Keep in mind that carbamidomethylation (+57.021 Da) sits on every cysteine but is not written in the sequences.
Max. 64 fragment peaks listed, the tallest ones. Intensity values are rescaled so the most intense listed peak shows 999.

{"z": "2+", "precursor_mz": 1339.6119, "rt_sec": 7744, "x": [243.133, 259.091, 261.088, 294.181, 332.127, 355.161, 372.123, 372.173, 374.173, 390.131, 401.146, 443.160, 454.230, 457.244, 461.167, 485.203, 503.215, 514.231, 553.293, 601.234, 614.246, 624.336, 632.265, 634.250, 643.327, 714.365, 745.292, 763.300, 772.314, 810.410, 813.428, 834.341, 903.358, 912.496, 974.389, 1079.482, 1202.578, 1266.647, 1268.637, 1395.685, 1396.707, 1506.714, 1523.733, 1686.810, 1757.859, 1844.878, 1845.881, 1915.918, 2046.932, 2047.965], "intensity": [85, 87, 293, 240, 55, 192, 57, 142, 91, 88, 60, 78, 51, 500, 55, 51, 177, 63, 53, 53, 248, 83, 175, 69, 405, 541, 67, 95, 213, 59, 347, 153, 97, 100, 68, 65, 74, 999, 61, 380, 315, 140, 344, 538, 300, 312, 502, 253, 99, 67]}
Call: EMIEEMASAYQEPEQVVAWYFK
Posterior probability: 0.99
PTMs: none | Elemental formula: C122H176N26O38S2 | Calculated mass: 2677.2080 Da | Share of listed intensity explained: 88% | Bonds covered: 17 of 21 | Taxon: Pseudomonas aeruginosa | Measured neutral mass: 2677.209 Da | Residues whose order the peaks leave open: E1-M2, P13-Q15, F21-K22
Marked peaks:
- IE internal, 243.133
- EE internal, 259.091
- b2, 261.088
- y2, 294.181
- EMA internal, 332.127
- QEP internal, 355.161
- EEM-H2O internal, 372.123
- IEE internal, 372.173
- b3, 374.173
- EEM internal, 390.131
- PEQV internal, 454.230
- y3, 457.244
- EEMA internal, 461.167
- b4-H2O, 485.203
- b4, 503.215
- PEQVV internal, 553.293
- b5-H2O, 614.246
- PEQVVA internal, 624.336
- b5, 632.265
- y4, 643.327
- y5, 714.365
- b6-H2O, 745.292
- b6, 763.300
- y6, 813.428
- b7, 834.341
- b8-H2O, 903.358
- y7, 912.496
- b9-H2O, 974.389
- y18-H2O²⁺, 1079.482
- y10, 1266.647
- y11, 1395.685
- y12-NH3, 1506.714
- y12, 1523.733
- y13, 1686.810
- y14, 1757.859
- y15, 1844.878
- y15 isotope, 1845.881
- y16, 1915.918
- y17, 2046.932

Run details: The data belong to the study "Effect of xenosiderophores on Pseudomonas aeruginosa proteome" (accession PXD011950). Species of origin: Pseudomonas aeruginosa PAO1. Cells lysed by sonication; protein precipitated with ammonium acetate in methanol, reduced, alkylated and digested with trypsin; nanoLC-MS/MS on an EASY-nLC 1000 with a Q Exactive Plus, label-free shotgun proteomics. The protease used was trypsin.